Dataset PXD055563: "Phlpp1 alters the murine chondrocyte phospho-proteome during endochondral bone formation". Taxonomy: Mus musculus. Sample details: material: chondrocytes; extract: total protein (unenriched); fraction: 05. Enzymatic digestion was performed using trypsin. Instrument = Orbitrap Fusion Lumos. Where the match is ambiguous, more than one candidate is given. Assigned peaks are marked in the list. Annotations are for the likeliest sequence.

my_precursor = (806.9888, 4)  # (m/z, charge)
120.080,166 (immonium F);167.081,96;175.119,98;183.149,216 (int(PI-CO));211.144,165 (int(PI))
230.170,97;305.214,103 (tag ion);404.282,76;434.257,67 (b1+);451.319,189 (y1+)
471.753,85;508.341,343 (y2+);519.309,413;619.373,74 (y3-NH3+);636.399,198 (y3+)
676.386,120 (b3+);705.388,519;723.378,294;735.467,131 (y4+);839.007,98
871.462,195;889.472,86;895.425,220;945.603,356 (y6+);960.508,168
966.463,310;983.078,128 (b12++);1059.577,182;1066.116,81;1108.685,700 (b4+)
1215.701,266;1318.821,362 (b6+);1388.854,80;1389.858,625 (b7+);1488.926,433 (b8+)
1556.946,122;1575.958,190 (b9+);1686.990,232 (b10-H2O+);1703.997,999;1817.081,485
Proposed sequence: [TMTpro]-EIEK[TMTpro]PIAVSELFTTLPIVQGK[TMTpro] (99%)
PTMs: a TMTpro tag on the N-terminus, a TMTpro tag on K4 and a TMTpro tag on K21
Elemental formula: C131[13C]21H253N27[15N]6O41
Precursor mass error: +0.2 ppm
Cleavages seen: 13 of 20
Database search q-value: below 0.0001
Source protein: Ribonuclease P protein subunit p30 (Rpp30, O88796)
Position in protein: 47-67
Order not fixed by the main ion series: I2-E3, P5-I6, E10-F12, T13-L15, P16-I17